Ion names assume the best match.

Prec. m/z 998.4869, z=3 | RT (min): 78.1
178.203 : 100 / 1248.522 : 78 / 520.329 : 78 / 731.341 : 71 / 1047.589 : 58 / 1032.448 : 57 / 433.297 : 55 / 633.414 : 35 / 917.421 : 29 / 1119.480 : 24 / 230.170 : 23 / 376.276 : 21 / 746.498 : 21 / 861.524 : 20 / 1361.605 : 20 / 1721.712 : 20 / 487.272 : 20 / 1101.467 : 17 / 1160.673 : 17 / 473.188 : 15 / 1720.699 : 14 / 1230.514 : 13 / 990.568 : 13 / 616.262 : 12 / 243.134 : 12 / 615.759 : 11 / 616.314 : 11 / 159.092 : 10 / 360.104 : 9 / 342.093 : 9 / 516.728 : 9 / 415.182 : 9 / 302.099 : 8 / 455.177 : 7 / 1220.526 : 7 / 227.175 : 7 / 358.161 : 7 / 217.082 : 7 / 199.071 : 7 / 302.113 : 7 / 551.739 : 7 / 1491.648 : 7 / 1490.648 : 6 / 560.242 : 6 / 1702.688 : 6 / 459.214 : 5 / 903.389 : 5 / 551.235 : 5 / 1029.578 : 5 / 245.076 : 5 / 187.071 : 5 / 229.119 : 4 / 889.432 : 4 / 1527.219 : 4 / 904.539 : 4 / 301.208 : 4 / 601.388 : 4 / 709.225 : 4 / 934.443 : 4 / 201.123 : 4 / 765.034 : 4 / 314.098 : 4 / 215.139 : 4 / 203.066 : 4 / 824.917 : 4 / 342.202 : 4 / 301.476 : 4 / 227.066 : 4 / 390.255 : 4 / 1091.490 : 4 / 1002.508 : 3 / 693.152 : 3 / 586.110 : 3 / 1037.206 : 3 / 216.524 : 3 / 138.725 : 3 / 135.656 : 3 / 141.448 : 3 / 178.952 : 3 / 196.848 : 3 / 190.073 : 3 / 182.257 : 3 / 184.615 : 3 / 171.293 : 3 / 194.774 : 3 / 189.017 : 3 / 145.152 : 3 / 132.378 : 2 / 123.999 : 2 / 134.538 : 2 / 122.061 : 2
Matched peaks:
| m/z | ion |
|---|---|
| 376.276 | y1 +K(tmt) |
| 433.297 | y2 +G |
| 520.329 | y3 +S |
| 633.414 | y4 +L |
| 746.498 | y5 +L |
| 861.524 | y6 +D |
| 990.568 | y7 +E |
| 1047.589 | y8 +G |
| 1160.673 | y9 +L |
| 301.208 | b1 +(tmt)-A |
| 487.272 | b3 +AD |
| 616.314 | b4 +E |
| 731.341 | b5 +D |
| 917.421 | b6 +W |
| 1032.448 | b7 +D |
| 1119.480 | b8 +S |
| 1248.522 | b9 +E |
| 1361.605 | b10 +L |
| 1490.648 | b11 +E |
| 1720.699 | b13 +DD |
| 1029.578 | y8-H2O |
| 1101.467 | b8-H2O |
| 1230.514 | b9-H2O |
| 1702.688 | b13-H2O |
| 889.432 | a6 |
| 1091.490 | a8 |
| 1220.526 | a9 |
| 187.071 | AD internal |
| 199.071 | SE-H2O internal |
| 201.123 | LS internal |
| 203.066 | DS internal |
| 215.139 | EL-CO internal |
| 217.082 | SE internal |
| 227.066 | DE-H2O internal |
| 227.175 | LL internal |
| 229.119 | DL internal |
| 243.134 | EL internal |
| 245.076 | DE internal |
| 302.099 | GED internal |
| 302.113 | DW internal |
| 342.093 | DED-H2O internal |
| 342.202 | DLL internal |
| 358.161 | LED internal |
| 360.104 | DED internal |
| 415.182 | LGED internal |
| 473.188 | LEDD internal |
| 159.092 | imm W |
| 230.170 | whole tag |
| 1491.648 | b11+i |
| 1721.712 | b13+i |
Candidate sequences: {"(tmt)-AADEDWDSELEDDLLGEDLLSGK(tmt)": "high"}
Modified residues: a TMT 6/10/11-plex tag on the N-terminus and a TMT 6/10/11-plex tag on K23
Calculated monoisotopic mass: 2992.4443 Da
Mass error: -1.8 ppm
Bonds covered: 20 of 22
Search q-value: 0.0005
Order not shown by the fragments: A2-D3

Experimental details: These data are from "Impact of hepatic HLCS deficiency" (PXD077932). Species of origin: Mus musculus. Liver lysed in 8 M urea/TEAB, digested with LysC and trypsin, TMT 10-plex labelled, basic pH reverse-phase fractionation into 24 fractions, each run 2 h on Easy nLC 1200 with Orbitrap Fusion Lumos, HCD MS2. Conditions of this sample: run type: fraction series; material: liver; genotype: Hlcs floxed; time: 24 h fasted; tmt mix: eGFP-injected control and iCre-injected Hlcs liver knockout; fraction: 22. The proteins underwent trypsin digestion. Mass spectrometer: Orbitrap Fusion Lumos. Fragmentation method: HCD.